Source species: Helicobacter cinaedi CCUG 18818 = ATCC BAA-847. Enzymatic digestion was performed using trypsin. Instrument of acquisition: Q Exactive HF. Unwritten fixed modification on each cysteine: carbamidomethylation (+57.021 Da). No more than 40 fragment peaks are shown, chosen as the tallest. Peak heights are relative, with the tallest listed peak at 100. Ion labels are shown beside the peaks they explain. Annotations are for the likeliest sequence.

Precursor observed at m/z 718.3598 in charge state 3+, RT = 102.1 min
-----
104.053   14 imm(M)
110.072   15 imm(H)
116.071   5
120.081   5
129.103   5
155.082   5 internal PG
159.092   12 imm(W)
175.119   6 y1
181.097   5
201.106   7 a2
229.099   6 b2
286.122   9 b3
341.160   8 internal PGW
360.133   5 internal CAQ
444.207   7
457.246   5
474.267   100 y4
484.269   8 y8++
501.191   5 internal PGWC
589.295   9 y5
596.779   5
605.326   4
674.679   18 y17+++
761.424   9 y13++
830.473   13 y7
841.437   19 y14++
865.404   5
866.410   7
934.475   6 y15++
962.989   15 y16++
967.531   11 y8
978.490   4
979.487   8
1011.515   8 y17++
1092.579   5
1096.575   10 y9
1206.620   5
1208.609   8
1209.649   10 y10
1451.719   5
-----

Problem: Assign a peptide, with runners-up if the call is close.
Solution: MPGWCAQLLEHIKDPTTR
Match confidence: 0.99
Could also be: none